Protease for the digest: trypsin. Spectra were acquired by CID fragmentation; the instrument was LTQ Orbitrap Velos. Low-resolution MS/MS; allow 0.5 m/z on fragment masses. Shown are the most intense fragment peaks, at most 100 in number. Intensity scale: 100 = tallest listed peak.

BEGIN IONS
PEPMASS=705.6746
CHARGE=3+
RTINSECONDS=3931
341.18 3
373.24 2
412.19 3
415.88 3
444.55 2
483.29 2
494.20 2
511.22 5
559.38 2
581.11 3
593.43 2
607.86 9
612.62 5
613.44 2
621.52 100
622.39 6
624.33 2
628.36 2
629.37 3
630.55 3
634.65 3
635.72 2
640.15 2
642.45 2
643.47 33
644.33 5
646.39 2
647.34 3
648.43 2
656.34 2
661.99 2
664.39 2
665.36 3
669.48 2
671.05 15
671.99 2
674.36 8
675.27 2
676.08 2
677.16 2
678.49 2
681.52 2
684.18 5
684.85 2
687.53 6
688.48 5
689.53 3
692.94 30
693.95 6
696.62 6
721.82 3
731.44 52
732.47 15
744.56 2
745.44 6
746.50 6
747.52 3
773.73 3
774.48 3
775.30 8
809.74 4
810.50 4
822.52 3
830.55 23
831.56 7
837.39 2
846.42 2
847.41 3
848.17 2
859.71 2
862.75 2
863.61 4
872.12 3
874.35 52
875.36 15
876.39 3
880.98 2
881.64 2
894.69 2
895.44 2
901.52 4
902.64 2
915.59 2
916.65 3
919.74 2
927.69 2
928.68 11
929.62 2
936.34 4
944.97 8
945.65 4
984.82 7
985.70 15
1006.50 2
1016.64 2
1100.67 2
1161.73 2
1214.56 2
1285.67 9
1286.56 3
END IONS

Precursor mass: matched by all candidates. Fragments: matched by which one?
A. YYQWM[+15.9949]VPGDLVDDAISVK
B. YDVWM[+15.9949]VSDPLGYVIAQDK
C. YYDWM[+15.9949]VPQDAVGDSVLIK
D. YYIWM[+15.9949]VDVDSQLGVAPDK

Chosen: C (YYDWM[+15.9949]VPQDAVGDSVLIK).

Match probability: 99%
Marked peaks:
607.86	b9(2+)
621.52	y12(2+)
628.36	b4
643.47	b10(2+)
671.05	y13(2+)
674.36	y6
675.27	y6 isotope
692.94	b11(2+)
731.44	y7
732.47	y7 isotope
775.30	b5
830.55	y8
831.56	y8 isotope
874.35	b6
875.36	b6 isotope
901.52	y9
902.64	y9 isotope
928.68	b16(2+)
1016.64	y10
1285.67	b10
1286.56	b10 isotope